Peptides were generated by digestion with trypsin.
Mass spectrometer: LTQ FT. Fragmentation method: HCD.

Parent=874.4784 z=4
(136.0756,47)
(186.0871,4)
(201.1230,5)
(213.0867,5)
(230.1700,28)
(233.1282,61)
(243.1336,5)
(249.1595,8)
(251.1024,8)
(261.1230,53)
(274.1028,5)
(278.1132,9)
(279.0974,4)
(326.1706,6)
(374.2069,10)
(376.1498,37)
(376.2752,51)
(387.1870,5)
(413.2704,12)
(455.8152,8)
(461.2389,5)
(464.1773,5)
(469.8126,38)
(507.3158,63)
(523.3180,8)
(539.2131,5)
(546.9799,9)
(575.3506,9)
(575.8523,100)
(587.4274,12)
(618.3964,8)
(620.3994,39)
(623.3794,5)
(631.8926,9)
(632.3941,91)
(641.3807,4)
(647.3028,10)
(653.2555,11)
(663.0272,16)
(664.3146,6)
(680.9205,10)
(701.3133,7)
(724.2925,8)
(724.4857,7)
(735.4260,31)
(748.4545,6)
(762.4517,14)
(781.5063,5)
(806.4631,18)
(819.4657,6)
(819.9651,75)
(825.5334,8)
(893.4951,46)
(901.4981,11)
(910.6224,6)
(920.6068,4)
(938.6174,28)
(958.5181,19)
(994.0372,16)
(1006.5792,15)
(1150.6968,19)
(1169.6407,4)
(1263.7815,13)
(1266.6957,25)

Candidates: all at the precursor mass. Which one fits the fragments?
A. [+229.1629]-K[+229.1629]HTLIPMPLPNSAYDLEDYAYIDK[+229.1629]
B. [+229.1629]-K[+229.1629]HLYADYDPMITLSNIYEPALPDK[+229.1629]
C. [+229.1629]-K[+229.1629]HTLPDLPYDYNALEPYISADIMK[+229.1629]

Answer: C, [+229.1629]-K[+229.1629]HTLPDLPYDYNALEPYISADIMK[+229.1629].

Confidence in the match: 99%
Fragment ions: Imm-Y 136.0756, internal-NA 186.0871, internal-IS 201.1230, internal-PD 213.0867, tag ion 230.1700, internal-PY-CO 233.1282, internal-LE 243.1336, internal-YD-CO 251.1024, internal-PY 261.1230, internal-SAD 274.1028, internal-YN 278.1132, internal-YD 279.0974, internal-LPD 326.1706, internal-LPY 374.2069, internal-PYD 376.1498, y1 376.2752, internal-ISAD 387.1870, b3^2+ 413.2704, internal-PYIS 461.2389, internal-DYNA 464.1773, b4^2+ 469.8126, y2 507.3158, internal-PYDY 539.2131, b10^3+ 546.9799, b6^2+ 575.8523, b1 587.4274, y3 620.3994, b7^2+ 632.3941, internal-PYISAD 647.3028, internal-PYDYN 653.2555, b13^3+ 663.0272, b8^2+ 680.9205, internal-PDLPYD 701.3133, internal-PYDYNA 724.2925, b2 724.4857, y4 735.4260, b9^2+ 762.4517, y5 806.4631, b10^2+ 819.9651, b3 825.5334, y6 893.4951, b11^2+ 901.4981, a4 910.6224, b4-H2O 920.6068, b4 938.6174, b12^2+ 958.5181, b13^2+ 994.0372, y7 1006.5792, b6 1150.6968, y8 1169.6407, b7 1263.7815, y9 1266.6957